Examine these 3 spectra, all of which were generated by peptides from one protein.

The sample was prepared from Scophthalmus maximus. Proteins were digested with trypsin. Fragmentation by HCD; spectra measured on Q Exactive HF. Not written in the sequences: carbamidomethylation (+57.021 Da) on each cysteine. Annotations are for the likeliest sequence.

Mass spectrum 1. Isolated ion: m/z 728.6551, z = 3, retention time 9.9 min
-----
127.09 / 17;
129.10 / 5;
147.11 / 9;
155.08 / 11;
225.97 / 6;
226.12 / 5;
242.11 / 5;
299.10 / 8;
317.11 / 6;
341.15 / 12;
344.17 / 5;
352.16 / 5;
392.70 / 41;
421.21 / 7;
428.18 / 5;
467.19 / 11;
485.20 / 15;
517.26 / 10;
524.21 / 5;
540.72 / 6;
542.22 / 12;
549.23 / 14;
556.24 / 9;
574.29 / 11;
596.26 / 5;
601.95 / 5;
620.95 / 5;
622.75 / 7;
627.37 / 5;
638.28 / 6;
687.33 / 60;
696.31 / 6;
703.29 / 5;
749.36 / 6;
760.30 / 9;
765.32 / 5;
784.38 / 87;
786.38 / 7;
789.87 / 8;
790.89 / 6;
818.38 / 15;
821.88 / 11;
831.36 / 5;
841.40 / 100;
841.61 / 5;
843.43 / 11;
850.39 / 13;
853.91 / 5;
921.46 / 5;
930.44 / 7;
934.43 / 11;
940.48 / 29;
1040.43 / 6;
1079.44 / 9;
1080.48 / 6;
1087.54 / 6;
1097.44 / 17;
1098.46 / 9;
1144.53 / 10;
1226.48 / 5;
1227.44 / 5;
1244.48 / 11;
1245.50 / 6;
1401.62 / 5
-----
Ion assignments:
* 147.11 = y1 +K
* 517.26 = y5
* 574.29 = y6 +G
* 687.33 = y7 +P(+15.99)
* 344.17 = y7^2
* 784.38 = y8 +P
* 392.70 = y8^2
* 841.40 = y9 +G
* 421.21 = y9^2
* 940.48 = y10 +V
* 1144.53 = y12 +GM(+15.99)
* 1401.62 = y14 +EQ
* 821.88 = y17^2 +PSG
* 850.39 = y18^2 +G
* 934.43 = y20^2 +PA
* 317.11 = b4
* 485.20 = b6 +PA
* 542.22 = b7 +G
* 1040.43 = b12
* 1097.44 = b13 +G
* 1244.48 = b14 +M(+15.99)
* 129.10 = y1-18
* 789.87 = y17-64^2
* 818.38 = y18-64^2
* 299.10 = b4-18
* 467.19 = b6-18
* 524.21 = b7-18
* 765.32 = b10-18
* 1079.44 = b13-18
* 1226.48 = b14-18
* 1227.44 = b14-17
* 127.09 = int. GP-28
* 155.08 = int. GP
* 226.12 = int. GPA
* 242.11 = int. SGP
* 556.24 = int. PSGEQG
Suggested sequence: GDSGPAGPSGEQGM(+15.99)VGPP(+15.99)GPSGEK - probable, 90%

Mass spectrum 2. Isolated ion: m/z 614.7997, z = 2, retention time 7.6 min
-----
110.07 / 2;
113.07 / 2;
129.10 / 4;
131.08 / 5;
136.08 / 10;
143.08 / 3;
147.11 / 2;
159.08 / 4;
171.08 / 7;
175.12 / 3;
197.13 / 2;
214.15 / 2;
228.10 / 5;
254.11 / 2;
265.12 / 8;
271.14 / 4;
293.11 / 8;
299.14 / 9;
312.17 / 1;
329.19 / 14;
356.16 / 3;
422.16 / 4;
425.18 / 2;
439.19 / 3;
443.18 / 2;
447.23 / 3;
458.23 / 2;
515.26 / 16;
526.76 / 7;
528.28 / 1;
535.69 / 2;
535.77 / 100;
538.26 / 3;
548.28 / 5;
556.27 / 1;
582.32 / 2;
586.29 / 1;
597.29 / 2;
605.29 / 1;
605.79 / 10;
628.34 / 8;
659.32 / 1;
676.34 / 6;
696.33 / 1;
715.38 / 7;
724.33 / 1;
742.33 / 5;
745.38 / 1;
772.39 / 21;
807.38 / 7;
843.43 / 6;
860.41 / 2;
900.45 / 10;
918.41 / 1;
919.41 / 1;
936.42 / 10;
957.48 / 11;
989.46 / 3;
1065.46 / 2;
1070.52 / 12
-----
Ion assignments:
* 175.12 = y1 +R
* 329.19 = y3 +PG
* 458.23 = y4 +E
* 515.26 = y5 +G
* 628.34 = y6 +L
* 715.38 = y7 +S
* 772.39 = y8 +G
* 843.43 = y9 +A
* 900.45 = y10 +G
* 957.48 = y11 +G
* 1070.52 = y12 +P(+15.99)
* 535.77 = y12^2
* 586.29 = y13^2 +T
* 159.08 = b2 +GT
* 312.17 = y3-17
* 526.76 = y12-18^2
* 254.11 = b3-18
* 439.19 = b6-18
* 696.33 = b9-18
* 131.08 = a2
* 605.79 = prec-18^2
* 143.08 = int. P(+15.99)G-28
* 171.08 = int. P(+15.99)G
* 228.10 = int. P(+15.99)GG
* 299.14 = int. P(+15.99)GGA
* 356.16 = int. P(+15.99)GGAG
Suggested sequence: GTP(+15.99)GGAGSLGEPGR - probable, 90%

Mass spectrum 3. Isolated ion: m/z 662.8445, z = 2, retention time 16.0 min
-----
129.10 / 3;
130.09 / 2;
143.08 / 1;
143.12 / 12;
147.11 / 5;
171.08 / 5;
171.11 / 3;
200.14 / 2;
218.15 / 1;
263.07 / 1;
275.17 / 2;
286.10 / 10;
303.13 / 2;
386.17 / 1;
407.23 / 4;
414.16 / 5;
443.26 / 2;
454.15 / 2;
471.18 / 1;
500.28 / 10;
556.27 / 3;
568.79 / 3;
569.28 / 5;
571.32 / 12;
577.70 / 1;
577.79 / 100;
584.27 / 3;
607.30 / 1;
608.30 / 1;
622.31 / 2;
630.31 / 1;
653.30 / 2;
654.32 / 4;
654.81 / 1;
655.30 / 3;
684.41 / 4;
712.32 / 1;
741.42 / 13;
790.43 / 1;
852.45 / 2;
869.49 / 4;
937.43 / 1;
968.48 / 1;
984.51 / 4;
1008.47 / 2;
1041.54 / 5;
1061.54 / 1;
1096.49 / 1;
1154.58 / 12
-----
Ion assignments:
* 147.11 = y1 +K
* 218.15 = y2 +A
* 275.17 = y3 +G
* 443.26 = y5 +PA
* 500.28 = y6 +G
* 571.32 = y7 +A
* 684.41 = y8 +L
* 741.42 = y9 +G
* 869.49 = y10 +Q
* 984.51 = y11 +D
* 1041.54 = y12 +G
* 1154.58 = y13 +P(+15.99)
* 577.79 = y13^2
* 171.11 = b2 +GI
* 584.27 = b6
* 129.10 = y1-18
* 130.09 = y1-17
* 200.14 = y2-18
* 852.45 = y10-17
* 568.79 = y13-18^2
* 569.28 = y13-17^2
* 143.12 = a2
* 556.27 = a6
* 143.08 = int. P(+15.99)G-28
* 171.08 = int. P(+15.99)G
* 286.10 = int. P(+15.99)GD
* 414.16 = int. P(+15.99)GDQ
* 471.18 = int. P(+15.99)GDQG
Suggested sequence: GIP(+15.99)GDQGLAGPAGAK - probable, 90%

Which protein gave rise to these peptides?
Collagen, type I, alpha 2 (COL1A2, A0A8D3AQV8).

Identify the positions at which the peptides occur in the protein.
GIPGDQGLAGPAGAK (482-496), GDSGPAGPSGEQGMVGPPGPSGEK (731-754), GTPGGAGSLGEPGR (791-804).

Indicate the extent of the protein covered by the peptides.
In residues: 53 of 1269, or 4%.